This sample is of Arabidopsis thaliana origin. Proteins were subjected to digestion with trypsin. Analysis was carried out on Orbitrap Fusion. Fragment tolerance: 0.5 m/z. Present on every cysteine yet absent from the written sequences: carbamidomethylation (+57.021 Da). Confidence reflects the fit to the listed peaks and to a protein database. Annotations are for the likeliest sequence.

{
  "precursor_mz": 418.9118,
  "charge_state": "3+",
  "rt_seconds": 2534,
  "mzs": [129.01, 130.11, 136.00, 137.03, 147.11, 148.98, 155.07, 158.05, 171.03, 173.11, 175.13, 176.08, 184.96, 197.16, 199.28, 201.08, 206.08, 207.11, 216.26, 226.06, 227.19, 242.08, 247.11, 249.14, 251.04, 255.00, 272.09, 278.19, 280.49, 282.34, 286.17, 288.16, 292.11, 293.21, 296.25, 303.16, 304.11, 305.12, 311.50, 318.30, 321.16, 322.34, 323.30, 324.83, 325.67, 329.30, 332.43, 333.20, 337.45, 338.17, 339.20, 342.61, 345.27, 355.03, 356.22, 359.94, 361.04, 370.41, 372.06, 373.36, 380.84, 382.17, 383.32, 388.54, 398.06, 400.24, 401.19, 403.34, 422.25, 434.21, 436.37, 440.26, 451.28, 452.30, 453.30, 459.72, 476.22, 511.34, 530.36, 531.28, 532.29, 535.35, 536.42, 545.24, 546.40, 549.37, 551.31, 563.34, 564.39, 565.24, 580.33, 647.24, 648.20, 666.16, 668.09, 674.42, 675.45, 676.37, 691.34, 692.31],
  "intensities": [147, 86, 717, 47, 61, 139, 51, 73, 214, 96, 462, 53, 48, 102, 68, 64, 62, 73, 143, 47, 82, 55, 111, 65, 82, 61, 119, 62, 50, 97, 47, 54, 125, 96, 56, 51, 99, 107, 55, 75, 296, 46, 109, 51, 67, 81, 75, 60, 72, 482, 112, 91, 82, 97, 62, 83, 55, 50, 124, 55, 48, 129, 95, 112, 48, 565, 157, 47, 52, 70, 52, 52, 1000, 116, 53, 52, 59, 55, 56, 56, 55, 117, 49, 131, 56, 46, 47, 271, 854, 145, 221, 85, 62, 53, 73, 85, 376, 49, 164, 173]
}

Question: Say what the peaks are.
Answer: 175.13: y1, 338.17: y2, 451.28: y3, 564.39: y4, 329.30: b3, 400.24: b4, 563.34: b5, 282.34: b5++, 691.34: b6, 321.16: y2-NH3, 136.00: Imm-Y, 401.19: b4 isotope, 452.30: y3 isotope, 565.24: y4 isotope

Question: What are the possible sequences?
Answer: KSLAYQIIYR (high)

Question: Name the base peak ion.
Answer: m/z 451.28, ion y3, the last 3 residues (IYR), charge 1+.